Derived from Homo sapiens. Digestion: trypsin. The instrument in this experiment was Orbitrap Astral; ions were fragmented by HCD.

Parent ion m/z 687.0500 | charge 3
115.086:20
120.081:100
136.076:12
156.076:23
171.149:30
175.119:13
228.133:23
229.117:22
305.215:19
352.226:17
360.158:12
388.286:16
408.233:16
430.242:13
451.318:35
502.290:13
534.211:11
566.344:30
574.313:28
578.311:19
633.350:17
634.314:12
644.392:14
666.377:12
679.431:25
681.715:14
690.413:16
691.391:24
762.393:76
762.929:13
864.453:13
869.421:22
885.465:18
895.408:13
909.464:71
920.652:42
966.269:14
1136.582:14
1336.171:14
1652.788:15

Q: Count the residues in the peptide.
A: 12 residues.

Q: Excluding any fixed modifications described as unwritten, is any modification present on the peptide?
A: Yes; a TMTpro tag on the N-terminus and a TMTpro tag on K12.

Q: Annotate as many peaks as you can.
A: y1 451.32; y2 566.34; y3 679.43; b3 633.35; b4 762.39; b5 909.46; b7 1136.58; immonium F 120.08; tag ion 305.22

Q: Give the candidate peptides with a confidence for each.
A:
1) [TMTpro]-VDNEFLNMLLDK[TMTpro], firm, 99%

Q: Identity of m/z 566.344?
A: m/z 566.344 = y2; the last 2 residues (DK), charge 1+.